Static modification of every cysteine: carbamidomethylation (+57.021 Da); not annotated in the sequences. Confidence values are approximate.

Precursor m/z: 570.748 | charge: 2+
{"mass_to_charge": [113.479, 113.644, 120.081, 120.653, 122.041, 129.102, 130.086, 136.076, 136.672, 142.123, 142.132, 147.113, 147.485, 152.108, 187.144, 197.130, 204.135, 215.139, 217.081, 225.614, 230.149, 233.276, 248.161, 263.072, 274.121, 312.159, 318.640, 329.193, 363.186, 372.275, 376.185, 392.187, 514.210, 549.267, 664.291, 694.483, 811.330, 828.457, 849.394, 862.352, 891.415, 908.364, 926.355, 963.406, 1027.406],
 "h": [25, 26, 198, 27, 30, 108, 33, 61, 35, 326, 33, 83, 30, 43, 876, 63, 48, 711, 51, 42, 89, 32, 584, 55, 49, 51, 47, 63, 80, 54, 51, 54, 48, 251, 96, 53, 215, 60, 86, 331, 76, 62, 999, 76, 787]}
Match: ITDM[+15.9949]DWDTK (prob. 99%)
Modified residues: oxidation on M4 | Protein: Beta,beta-carotene 15,15'-dioxygenase (BCO1, Q9HAY6) | Location: 518-526 | Measured neutral mass: 1139.481 Da
Marked peaks: y1-H2O (129.10) | y1-NH3 (130.09) | y1 (147.11) | a2 (187.14) | b2-H2O (197.13) | b2 (215.14) | TD internal (217.08) | y2-H2O (230.15) | y2 (248.16) | DM[+15.9949] internal (263.07) | b3-H2O (312.16) | y3 (363.19) | y8(2+) (514.21) | y4 (549.27) | y5 (664.29) | y6 (811.33) | y7-CH4SO (862.35) | y7 (926.36) | y8-CH4SO (963.41) | y8 (1027.41)

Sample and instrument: Source organism: Homo sapiens. Fragmentation was carried out by HCD.